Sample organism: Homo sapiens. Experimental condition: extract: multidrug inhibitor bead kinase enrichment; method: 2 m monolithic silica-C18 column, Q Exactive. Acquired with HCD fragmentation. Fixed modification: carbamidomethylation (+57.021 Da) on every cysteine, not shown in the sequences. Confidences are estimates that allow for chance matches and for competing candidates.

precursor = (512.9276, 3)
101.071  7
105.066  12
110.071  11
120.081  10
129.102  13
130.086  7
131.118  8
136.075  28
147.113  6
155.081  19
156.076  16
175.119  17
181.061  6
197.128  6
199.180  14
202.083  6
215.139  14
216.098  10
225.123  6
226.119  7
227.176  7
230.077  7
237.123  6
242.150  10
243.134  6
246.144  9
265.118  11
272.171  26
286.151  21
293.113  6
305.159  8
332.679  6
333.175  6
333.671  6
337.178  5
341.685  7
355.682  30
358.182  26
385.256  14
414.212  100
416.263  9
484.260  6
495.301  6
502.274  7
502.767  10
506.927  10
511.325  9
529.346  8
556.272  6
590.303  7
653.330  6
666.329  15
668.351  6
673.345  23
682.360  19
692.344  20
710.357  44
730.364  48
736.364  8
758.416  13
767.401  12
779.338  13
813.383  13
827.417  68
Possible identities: {"SNRPGPTPGCQLPR": "99%"}
Mods: only the fixed ones
Formula: C63H105N23O20S
Monoisotopic mass: 1535.7627 Da
Matched intensity: 56%
Bonds covered: 9 of 13
From protein: Cyclin-dependent kinase 7 (CDK7, P50613)
Measured neutral mass: 1535.761 Da
Order not fixed by the main ion series: S1-N2, P4-P6, C10-Q11
Peak annotations:
  101.071 immonium Q
  155.081 int PG
  175.119 y1
  202.083 b2
  242.150 int QL
  272.171 y2
  305.159 b6^2+
  337.178 y5^2+
  355.682 b7^2+
  358.182 b3
  385.256 y3
  414.212 y7^2+
  495.301 y4-H2O
  506.927 p-H2O^3+
  590.303 y11^2+
  668.351 y12^2+
  673.345 y5
  682.360 a7
  692.344 b7-H2O
  710.357 b7
  730.364 y6
  827.417 y7